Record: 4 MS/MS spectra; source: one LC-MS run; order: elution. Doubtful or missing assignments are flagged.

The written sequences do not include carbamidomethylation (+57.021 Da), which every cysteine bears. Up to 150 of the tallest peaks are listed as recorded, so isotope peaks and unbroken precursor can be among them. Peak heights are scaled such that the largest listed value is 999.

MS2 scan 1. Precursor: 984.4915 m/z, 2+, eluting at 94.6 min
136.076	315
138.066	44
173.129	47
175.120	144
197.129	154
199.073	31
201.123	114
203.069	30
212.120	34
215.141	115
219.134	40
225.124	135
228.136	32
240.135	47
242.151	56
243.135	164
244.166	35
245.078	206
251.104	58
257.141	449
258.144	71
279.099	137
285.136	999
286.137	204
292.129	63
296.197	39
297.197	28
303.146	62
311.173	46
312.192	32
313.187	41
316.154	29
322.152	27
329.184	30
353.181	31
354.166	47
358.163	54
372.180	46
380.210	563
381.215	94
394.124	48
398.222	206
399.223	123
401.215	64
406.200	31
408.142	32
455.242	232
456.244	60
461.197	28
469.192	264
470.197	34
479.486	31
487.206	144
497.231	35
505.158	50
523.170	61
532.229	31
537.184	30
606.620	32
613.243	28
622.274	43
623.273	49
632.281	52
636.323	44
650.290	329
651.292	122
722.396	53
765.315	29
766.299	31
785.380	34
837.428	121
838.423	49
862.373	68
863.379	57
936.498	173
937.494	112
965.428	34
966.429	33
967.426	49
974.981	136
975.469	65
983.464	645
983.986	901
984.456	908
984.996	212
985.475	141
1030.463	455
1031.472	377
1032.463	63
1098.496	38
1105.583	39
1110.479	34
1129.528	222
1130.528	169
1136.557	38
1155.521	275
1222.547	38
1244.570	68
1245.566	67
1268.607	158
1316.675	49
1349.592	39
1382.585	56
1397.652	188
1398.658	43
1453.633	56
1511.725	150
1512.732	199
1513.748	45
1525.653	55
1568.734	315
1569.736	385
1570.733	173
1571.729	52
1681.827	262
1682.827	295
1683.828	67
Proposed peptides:
#1 HFIGPGLDVPAPDMGTGER with an M+2 precursor, 0.99
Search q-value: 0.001
Annotated peaks: b2 (285.136); b3-H2O (380.210); y10 (1030.463); a2 (257.141); y16 isotope (1569.736); y10 isotope (1031.472); y6 (650.290); y16 (1568.734); y17 isotope (1682.827); y17 (1681.827); b4 (455.242); y11 (1129.528); b3 (398.222); b2 isotope (286.137); y15 isotope (1512.732); y14-NH3 (1397.652); b9 (936.498); y16 2nd isotope (1570.733); y11 isotope (1130.528); int(VP) (197.129); y15 (1511.725); y1 (175.120); prec-NH3++ (974.981); y6 isotope (651.292); b8 (837.428); b9 isotope (937.494); b3-H2O isotope (381.215); a2 isotope (258.144); y8 (862.373); y12 (1244.570); y17 2nd isotope (1683.828); y12 isotope (1245.566); b4 isotope (456.244); y8 isotope (863.379); b7 (722.396); y6-H2O (632.281); y16 3rd isotope (1571.729); b13 (1316.675); y15 2nd isotope (1513.748); y14-NH3 isotope (1398.658); y7 (765.315)

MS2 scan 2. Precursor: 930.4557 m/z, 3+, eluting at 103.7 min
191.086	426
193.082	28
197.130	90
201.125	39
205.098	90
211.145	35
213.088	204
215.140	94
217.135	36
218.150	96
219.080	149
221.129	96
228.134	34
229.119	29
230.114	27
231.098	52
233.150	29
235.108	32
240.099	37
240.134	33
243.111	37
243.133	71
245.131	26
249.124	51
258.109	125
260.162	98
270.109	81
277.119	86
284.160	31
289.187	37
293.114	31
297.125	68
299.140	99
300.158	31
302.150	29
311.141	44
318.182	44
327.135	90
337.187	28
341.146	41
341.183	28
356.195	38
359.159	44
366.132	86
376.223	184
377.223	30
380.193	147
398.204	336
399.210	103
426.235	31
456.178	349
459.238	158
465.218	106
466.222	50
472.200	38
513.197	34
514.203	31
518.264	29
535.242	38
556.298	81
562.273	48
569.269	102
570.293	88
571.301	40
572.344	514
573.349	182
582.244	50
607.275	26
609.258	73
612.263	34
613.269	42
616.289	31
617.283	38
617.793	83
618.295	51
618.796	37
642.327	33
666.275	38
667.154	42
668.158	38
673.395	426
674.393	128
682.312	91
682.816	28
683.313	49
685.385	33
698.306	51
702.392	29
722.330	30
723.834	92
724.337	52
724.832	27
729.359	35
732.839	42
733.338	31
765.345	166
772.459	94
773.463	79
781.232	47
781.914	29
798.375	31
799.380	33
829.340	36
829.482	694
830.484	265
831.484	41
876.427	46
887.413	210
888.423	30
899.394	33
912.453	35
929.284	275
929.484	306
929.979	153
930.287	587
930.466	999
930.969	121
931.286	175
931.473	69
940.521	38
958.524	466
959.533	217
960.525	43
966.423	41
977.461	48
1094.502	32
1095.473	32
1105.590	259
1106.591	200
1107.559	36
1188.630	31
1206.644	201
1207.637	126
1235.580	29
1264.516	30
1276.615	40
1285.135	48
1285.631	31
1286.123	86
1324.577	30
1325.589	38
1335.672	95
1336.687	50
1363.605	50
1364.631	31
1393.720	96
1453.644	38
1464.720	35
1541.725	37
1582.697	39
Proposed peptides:
#1 SMPDGKPFSFTEQETFEGVTPVSAAK with an M+2 precursor, 0.95
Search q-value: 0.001
Annotated peaks: y9 (829.482); y6 (572.344); y10 (958.524); a2 (191.086); y7 (673.395); int(PDGK) (398.204); y9 isotope (830.484); y11 (1105.590); y10 isotope (959.533); int(PD) (213.088); y12 (1206.644); y11 isotope (1106.591); y4 (376.223); y6 isotope (573.349); b2 (219.080); y7 isotope (674.393); y12 isotope (1207.637); int(EQ) (258.109); b9-H2O++ (465.218); int(PDGK) isotope (399.210); y2 (218.150); int(FT-CO) (221.129); y13 (1335.672); y8 (772.459); int(PV) (197.130); y24++ 2nd isotope (1286.123); int(FE) (277.119); int(PDG) (270.109); y8 isotope (773.463); int(TE) (231.098); int(FT) (249.124); y24++ (1285.135); int(TEQ) (359.159); int(TEQ-H2O) (341.146); y9 2nd isotope (831.484); y24-NH3++ (1276.615); y2-NH3 (201.125); b12 isotope (1325.589); y10-H2O (940.521); y3 (289.187); int(EQ-H2O) (240.099); int(PF-CO) (217.135); y17-NH3++ (912.453); int(PDGKPF) (642.327); b10 (1094.502); int(FS) (235.108); b6 (616.289); int(PVSAA) (426.235); y24++ isotope (1285.631); y12-H2O (1188.630); int(PVS) (284.160); b12 (1324.577); y4 isotope (377.223); int(SAA) (230.114); int(PF) (245.131)

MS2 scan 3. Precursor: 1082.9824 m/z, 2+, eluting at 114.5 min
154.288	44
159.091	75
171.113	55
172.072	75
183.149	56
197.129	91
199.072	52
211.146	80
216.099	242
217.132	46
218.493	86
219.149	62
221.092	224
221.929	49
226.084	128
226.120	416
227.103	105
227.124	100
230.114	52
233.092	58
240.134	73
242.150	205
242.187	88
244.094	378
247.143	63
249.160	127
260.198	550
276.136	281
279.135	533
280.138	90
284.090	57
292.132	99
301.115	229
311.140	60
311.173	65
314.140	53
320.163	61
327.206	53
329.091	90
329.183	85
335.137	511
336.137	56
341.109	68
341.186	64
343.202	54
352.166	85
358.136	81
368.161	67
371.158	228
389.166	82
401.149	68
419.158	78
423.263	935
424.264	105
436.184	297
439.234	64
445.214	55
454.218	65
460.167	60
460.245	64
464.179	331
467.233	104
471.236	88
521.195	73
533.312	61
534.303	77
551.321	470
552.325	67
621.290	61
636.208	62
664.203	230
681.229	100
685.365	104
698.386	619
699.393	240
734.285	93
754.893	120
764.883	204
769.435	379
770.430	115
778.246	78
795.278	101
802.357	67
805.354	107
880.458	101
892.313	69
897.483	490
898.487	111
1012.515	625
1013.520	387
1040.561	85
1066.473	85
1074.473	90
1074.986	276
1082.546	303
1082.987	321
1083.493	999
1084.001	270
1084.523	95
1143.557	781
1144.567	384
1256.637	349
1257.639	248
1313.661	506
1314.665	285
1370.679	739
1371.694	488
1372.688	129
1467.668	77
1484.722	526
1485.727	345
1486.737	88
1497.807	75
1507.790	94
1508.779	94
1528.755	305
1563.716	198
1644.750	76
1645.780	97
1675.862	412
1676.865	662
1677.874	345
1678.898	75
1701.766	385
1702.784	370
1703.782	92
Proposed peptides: no confident match

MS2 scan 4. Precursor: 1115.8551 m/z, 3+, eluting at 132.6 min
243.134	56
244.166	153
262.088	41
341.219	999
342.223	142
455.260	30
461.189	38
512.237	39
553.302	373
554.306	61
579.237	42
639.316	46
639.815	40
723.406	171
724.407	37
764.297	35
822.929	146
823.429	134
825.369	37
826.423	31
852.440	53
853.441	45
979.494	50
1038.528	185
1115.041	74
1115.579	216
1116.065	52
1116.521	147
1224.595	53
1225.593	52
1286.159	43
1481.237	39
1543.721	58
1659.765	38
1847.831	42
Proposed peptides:
#1 TCLKDTIFTNTAMTSDGDFWWEGLPDPPK with an M+2 precursor, 0.65
#2 TCLKDTIFTN(deam)TAMTSDGDFWWEGLPDPPK with an M+1 precursor, 0.25
Either deamidation, or the instrument picked a heavier isotope.
Annotated peaks (first sequence): y3 (341.219); y5 (553.302); y9 (1038.528); y7 (723.406); y2 (244.166); y3 isotope (342.223); y5 isotope (554.306); y13 (1543.721); b4-H2O++ (243.134); y8 (852.440); y10 (1224.595); y10 isotope (1225.593); b8 (979.494); b11-H2O++ (639.316); y8 isotope (853.441); b2 (262.088); b11-H2O++ isotope (639.815); y7 isotope (724.407)

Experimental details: The specimen is from Nematostella vectensis. Sample details: material: whole polyps (3 females pooled); strain: North Carolina population; treatment: control (20 °C, normal conditions). Protein digestion was performed with trypsin. The fragmentation method was HCD, and the measurements were made on Q Exactive.